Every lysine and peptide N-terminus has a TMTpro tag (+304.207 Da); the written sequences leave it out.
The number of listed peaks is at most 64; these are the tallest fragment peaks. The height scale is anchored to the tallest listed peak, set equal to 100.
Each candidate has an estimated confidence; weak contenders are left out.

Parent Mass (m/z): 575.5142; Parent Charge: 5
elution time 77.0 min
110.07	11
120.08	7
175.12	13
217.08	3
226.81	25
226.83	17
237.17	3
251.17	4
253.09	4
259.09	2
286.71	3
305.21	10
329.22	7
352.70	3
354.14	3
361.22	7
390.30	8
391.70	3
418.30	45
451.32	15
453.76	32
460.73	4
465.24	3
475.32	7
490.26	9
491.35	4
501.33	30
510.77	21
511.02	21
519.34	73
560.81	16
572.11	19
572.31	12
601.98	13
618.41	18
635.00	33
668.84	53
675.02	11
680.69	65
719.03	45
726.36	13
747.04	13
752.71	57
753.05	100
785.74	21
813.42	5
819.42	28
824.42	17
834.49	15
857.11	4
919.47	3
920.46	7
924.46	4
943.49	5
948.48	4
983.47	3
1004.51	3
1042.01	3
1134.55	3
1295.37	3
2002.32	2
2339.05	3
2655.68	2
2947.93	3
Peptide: LTVTDHVRPVDSEVDRFIESVR
Match confidence: 0.99
Mods: only the fixed ones
Intensity explained: 79%
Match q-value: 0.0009
Precursor neutral mass: 2872.535 Da
Order not shown by the fragments: P9-V10, S12-E13, V14-D15, R16-I18, S20-V21
Annotation: 175.12 y1; 361.22 y3; 490.26 y4; 453.76 y7++; 560.81 y9++; 668.84 y11++; 726.36 y12++; 824.42 y14++; 601.98 y15+++; 635.00 y16+++; 680.69 y17+++; 719.03 y18+++; 752.71 y19+++; 785.74 y20+++; 819.42 y21+++; 418.30 b1; 519.34 b2; 618.41 b3; 834.49 b5; 1004.51 y8-NH3; 943.49 y16-NH3++; 501.33 b2-H2O; 390.30 a1; 491.35 a2; 572.11 prec-NH3^5; 217.08 int(TD); 253.09 int(DH); 354.14 int(TDH); 110.07 H immonium; 120.08 F immonium; 305.21 intact tag; 572.31 prec-NH3^5 13C; 753.05 y19+++ 13C

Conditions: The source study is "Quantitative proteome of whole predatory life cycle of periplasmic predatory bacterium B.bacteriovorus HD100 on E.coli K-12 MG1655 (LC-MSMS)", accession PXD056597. Sample from Bdellovibrio bacteriovorus HD100. Sample details: strain: HD100 and K-12 MG1655; material: cell pellet; genotype: wild type; medium: Ca/HEPES buffer. Proteins were proteolysed with trypsin. The peptides were measured on Orbitrap Fusion Lumos.